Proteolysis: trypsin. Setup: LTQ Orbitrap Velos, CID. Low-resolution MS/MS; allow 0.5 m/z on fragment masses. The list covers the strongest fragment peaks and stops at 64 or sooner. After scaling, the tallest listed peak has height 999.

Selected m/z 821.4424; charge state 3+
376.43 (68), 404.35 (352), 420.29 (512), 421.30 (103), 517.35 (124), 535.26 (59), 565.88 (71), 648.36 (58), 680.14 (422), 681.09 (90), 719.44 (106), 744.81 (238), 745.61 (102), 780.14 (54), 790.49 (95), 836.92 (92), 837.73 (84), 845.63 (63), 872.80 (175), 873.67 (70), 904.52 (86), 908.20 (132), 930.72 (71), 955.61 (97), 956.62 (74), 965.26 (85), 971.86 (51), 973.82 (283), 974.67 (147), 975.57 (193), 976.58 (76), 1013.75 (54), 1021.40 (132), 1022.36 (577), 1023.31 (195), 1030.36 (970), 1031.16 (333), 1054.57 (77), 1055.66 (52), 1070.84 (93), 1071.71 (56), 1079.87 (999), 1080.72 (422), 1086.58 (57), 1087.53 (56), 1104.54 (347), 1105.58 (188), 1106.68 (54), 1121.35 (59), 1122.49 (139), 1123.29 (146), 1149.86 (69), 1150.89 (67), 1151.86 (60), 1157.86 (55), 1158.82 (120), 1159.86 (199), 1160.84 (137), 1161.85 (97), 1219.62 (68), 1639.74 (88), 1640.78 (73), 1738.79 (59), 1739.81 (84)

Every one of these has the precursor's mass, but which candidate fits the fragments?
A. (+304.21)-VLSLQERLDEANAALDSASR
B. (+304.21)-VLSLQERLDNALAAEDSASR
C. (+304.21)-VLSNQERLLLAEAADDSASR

A

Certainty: confident
Peak assignments:
420.29,y4
535.26,y5 +D
648.36,y6 +L
719.44,y7 +A
790.49,y8 +A
904.52,y9 +N
975.57,y10 +A
1104.54,y11 +E
1219.62,y12 +D
973.82,y18++
1030.36,y19++ +L
404.35,b1 +(+304.21)-V
517.35,b2 +L
845.63,b5 +SLQ
565.88,b7++ +ER
680.14,b9++ +LD
780.14,b11++ +EA
836.92,b12++ +N
872.80,b13++ +A
908.20,b14++ +A
1022.36,b16++ +LD
1086.58,y11-H2O
955.61,b15-H2O++
376.43,a1
744.81,b10++ or y14++
421.30,y4 M+1
976.58,y10 M+1
1105.58,y11 M+1